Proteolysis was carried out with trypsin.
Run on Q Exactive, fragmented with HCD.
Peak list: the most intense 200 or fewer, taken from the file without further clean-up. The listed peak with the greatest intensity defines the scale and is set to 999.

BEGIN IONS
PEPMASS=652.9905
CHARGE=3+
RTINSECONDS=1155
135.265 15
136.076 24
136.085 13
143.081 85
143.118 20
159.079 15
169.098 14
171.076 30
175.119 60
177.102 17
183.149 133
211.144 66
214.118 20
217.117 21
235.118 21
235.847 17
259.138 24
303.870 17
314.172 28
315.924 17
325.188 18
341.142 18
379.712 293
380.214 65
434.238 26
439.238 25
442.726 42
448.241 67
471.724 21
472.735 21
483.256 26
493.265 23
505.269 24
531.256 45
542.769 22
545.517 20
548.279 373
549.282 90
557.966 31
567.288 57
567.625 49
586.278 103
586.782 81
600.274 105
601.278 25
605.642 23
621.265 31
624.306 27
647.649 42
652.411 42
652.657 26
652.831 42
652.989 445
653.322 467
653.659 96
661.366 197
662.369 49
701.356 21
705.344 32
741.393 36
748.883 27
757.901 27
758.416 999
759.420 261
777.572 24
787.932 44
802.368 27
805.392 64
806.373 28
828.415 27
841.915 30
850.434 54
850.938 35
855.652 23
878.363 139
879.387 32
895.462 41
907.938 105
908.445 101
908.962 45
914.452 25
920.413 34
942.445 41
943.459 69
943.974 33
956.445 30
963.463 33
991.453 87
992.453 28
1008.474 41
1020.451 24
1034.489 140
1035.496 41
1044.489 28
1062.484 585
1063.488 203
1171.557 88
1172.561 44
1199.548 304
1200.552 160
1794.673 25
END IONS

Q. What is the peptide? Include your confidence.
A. AADGEYRDIAHPINSATR, probability 99%

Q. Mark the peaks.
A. 175.119 -> y1, 434.238 -> y4, 548.279 -> y5, 661.366 -> y6, 758.416 -> y7, 379.712 -> y7^2+, 895.462 -> y8, 448.241 -> y8^2+, 850.434 -> y15^2+, 567.288 -> y15^3+, 907.938 -> y16^2+, 943.459 -> y17^2+, 143.081 -> b2, 878.363 -> b8, 991.453 -> b9, 1062.484 -> b10, 1199.548 -> b11, 600.274 -> b11^2+, 705.344 -> b13^2+, 259.138 -> y2-NH3, 531.256 -> y5-NH3, 741.393 -> y7-NH3, 439.238 -> y8-H2O^2+, 748.883 -> y13-NH3^2+, 841.915 -> y15-NH3^2+, 1044.489 -> b10-H2O, 1034.489 -> a10, 1171.557 -> a11, 652.989 -> parent^3+, 183.149 -> internal-PI-CO, 211.144 -> internal-PI, 235.118 -> internal-HP, 325.188 -> internal-PIN, 483.256 -> internal-PINSA, 136.076 -> imm(Y), 380.214 -> y7^2+ M+1, 549.282 -> y5 M+1, 567.625 -> y15^3+ M+1, 653.322 -> parent^3+ M+1, 653.659 -> parent^3+ M+2, 662.369 -> y6 M+1, 759.420 -> y7 M+1, 850.938 -> y15^2+ M+1, 908.445 -> y16^2+ M+1, 992.453 -> b9 M+1, 1035.496 -> a10 M+1, 1063.488 -> b10 M+1, 1172.561 -> a11 M+1, 1200.552 -> b11 M+1